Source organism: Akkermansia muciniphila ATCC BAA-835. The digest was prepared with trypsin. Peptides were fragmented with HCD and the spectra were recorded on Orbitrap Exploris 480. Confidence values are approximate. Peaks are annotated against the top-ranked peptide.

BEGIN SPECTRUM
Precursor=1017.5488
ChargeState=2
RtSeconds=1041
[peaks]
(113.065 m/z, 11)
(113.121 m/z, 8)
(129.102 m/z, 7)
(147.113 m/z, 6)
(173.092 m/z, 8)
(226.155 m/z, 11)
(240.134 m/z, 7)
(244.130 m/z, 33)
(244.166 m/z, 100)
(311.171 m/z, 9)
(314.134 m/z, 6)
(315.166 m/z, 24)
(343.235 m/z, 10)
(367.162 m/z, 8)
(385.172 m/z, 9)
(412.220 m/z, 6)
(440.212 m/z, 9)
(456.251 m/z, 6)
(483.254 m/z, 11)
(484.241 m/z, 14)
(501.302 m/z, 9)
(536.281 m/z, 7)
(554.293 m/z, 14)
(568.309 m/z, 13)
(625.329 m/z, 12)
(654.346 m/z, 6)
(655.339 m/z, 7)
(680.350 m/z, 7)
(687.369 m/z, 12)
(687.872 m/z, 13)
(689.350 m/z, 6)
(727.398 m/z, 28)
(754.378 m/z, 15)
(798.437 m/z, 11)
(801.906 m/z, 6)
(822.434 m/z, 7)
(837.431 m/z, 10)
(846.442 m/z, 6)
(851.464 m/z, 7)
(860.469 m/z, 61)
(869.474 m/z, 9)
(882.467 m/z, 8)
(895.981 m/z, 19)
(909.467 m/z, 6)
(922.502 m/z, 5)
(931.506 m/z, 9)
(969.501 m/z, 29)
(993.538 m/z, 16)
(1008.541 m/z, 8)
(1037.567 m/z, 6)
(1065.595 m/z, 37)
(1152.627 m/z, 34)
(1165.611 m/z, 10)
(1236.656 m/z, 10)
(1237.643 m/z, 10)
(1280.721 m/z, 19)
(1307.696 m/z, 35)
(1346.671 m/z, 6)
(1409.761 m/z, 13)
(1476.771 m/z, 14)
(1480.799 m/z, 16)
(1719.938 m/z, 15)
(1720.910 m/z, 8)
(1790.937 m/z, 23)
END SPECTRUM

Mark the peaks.
147.113 = y1; 244.166 = y2; 343.235 = y3; 501.302 = y5; 727.398 = y7; 798.437 = y8; 869.474 = y9; 1065.595 = y11; 1152.627 = y12; 1280.721 = y13; 1409.761 = y14; 1480.799 = y15; 1719.938 = y18; 860.469 = y18++; 931.506 = y20++; 173.092 = b2; 244.130 = b3; 315.166 = b4; 412.220 = b5; 483.254 = b6; 554.293 = b7; 625.329 = b8; 754.378 = b9; 882.467 = b10; 969.501 = b11; 1165.611 = b13; 1236.656 = b14; 1307.696 = b15; 654.346 = b15++; 846.442 = b19++; 1790.937 = b20; 895.981 = b20++; 129.102 = y1-H2O; 226.155 = y2-H2O; 851.464 = y9-H2O; 568.309 = y12-NH3++; 922.502 = y20-H2O++; 536.281 = b7-H2O; 801.906 = b18-H2O++; 837.431 = b19-H2O++; 1008.541 = precursor-H2O++; 240.134 = int AAP; 311.171 = int AAAP; 314.134 = int PES; 385.172 = int APES; 440.212 = int PAAAE; 484.241 = int PESAV

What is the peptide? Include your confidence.
TAAAPAAAEKSPVAAPESAVPK (99%)

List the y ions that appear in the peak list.
y1, y2, y3, y5, y7, y8, y9, y11, y12, y13, y14, y15, y18 and y20.

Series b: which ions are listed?
b2, b3, b4, b5, b6, b7, b8, b9, b10, b11, b13, b14, b15, b19 and b20.

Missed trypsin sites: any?
Uncut after K10; total 1.

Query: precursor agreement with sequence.
m/z (calc) = 1017.5469; error = +1.8 ppm.